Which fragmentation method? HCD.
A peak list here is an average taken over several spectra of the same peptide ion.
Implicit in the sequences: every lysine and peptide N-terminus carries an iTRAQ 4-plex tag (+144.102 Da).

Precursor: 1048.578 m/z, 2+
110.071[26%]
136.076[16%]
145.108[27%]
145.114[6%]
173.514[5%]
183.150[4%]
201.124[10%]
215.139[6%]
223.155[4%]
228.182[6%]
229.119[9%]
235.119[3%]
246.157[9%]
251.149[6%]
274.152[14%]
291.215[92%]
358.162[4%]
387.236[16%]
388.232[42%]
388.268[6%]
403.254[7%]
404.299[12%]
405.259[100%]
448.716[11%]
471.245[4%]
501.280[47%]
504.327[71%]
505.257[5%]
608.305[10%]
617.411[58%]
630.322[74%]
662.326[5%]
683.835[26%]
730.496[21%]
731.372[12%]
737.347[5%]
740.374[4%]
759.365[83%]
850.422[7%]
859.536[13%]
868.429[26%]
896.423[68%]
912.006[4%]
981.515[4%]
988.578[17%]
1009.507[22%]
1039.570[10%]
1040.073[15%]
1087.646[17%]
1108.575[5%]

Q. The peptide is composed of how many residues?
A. Residues: 15.

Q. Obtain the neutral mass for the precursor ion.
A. Evaluating 2 × (m/z − 1.00728) gives 2095.141 Da.

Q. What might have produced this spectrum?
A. ELNEEHIVEEILVNK
Assignment confidence: 99%
Lower-ranked matches: nothing close

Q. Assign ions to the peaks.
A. y1 291.215; y2 405.259; y3 504.327; y4 617.411; y5 730.496; y6 859.536; y7 988.578; y8 1087.646; y14²⁺ 912.006; b1 274.152; b2 387.236; b3 501.280; b4 630.322; b5 759.365; b6 896.423; b7 1009.507; b7²⁺ 505.257; b8 1108.575; b10²⁺ 683.835; b11²⁺ 740.374; y2-NH3 388.232; b11-H2O²⁺ 731.372; a1 246.157; a6 868.429; a7 981.515; p-H2O²⁺ 1039.570; p-NH3²⁺ 1040.073; internal VE-CO 201.124; internal HI-CO 223.155; internal VE 229.119; internal HI 251.149; internal VEE 358.162; internal IVEE 471.245; imm(H) 110.071; intact tag 145.108

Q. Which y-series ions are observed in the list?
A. y1, y2, y3, y4, y5, y6, y7, y8 and y14.

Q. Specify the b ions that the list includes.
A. b1, b2, b3, b4, b5, b6, b7, b8, b10 and b11.

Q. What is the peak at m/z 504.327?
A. The ion y3 gives the peak at m/z 504.327; it corresponds to the last 3 residues (VNK), charge 1+.